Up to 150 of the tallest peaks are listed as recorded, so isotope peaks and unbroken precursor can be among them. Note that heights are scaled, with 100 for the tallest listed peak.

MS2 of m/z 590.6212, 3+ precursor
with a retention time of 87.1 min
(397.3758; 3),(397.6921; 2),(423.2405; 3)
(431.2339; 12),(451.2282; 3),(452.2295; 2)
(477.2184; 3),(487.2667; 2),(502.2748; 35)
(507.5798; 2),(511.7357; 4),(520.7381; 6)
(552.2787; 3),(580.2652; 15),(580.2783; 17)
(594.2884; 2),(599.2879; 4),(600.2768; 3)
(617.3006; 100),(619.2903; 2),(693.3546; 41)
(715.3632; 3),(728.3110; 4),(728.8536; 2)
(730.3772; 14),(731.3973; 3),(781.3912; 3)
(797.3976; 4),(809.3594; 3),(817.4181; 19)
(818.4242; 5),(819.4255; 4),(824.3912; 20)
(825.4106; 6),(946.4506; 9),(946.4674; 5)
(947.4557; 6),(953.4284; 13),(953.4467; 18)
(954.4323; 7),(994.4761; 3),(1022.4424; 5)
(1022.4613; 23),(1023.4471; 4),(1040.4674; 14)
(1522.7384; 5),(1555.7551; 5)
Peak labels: [(431.2339, "y3"), (451.2282, "b4"), (477.2184, "b8^2"), (502.2748, "y4"), (511.7357, "b9-H2O^2"), (520.7381, "b9^2"), (552.2787, "a5"), (580.2783, "b5"), (599.2879, "y5-H2O"), (600.2768, "y5-NH3"), (617.3006, "y5"), (693.3546, "b6"), (728.8536, "y12^2"), (730.3772, "y6"), (817.4181, "y7"), (818.4242, "y7 13C"), (819.4255, "y7 13C2"), (824.3912, "b7"), (946.4506, "y8"), (947.4557, "y8 13C"), (953.4467, "b8"), (1022.4613, "b9-H2O"), (1040.4674, "b9"), (1555.7551, "y13")]
Shortlist: {"DVVHELMESLDAQQR": "high, 99%"}
Formula: C73H120N22O27S
Calculated mass: 1768.8414 Da
Precursor mass error: +0.2 ppm
Backbone bonds with an ion: 11 of 14
Measured neutral mass: 1768.842 Da
Stretches of unproven order: D1-V2, Q13-R15

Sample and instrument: Proteins were subjected to digestion with trypsin. Tandem mass spectra were obtained on timsTOF HT.